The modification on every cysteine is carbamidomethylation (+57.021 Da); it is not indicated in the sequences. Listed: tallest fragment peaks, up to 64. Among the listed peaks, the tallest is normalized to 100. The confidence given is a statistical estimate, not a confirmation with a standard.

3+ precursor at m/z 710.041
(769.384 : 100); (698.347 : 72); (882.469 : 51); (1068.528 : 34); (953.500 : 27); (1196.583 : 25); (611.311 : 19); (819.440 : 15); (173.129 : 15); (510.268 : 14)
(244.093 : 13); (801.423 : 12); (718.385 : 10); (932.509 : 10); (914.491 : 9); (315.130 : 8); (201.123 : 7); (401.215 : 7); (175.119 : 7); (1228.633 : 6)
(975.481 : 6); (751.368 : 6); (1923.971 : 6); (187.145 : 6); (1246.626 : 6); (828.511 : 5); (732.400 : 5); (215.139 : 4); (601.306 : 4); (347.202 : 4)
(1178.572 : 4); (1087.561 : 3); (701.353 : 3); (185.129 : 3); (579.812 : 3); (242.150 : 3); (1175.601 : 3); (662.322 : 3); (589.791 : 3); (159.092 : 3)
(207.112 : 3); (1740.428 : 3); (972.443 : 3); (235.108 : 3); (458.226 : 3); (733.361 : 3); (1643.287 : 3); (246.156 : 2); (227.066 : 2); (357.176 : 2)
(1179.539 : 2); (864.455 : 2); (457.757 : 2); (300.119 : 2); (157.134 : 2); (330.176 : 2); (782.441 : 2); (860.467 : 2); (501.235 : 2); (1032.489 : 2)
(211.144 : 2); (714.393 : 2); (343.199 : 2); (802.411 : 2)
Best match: SLKNFQTIQDALASTYTAR (very high)
Mods: none; Elemental formula: C93H150N26O31; Theoretical neutral mass: 2127.0960 Da; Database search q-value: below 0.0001; Protein match: cysteine--tRNA ligase (SMACR_03362, A0A8S8ZV43); Protein's organism: Sordaria macrospora; Neutral mass: 2127.101 Da; Stretches of unproven order: S1-L2, K3-Q6
Assigned peaks: 157.134 internal-AL-CO, 173.129 a2+, 175.119 y1+, 185.129 internal-AL, 187.145 internal-TI-CO, 201.123 b2+, 215.139 internal-TI, 242.150 internal-IQ, 244.093 internal-QD, 246.156 y2+, 315.130 internal-QDA, 330.176 y3-NH3+, 347.202 y3+, 357.176 internal-IQD, 401.215 b7-H2O++, 457.757 b8-H2O++, 458.226 internal-TIQD, 510.268 y4+, 589.791 y11-H2O++, 611.311 y5+, 698.347 y6+, 701.353 b6-NH3+, 718.385 b6+, 751.368 y7-H2O+, 769.384 y7+, 801.423 b7-H2O+, 802.411 b7-NH3+, 819.440 b7+, 864.455 y8-H2O+, 882.469 y8+, 932.509 b8+, 953.500 y9+, 1068.528 y10+, 1175.601 b10+, 1178.572 y11-H2O+, 1196.583 y11+, 1228.633 b11-H2O+, 1246.626 b11+

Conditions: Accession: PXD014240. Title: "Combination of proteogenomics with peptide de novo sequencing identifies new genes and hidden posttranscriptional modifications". The sample was sourced from Sordaria macrospora. The peptides come from proteins digested with trypsin.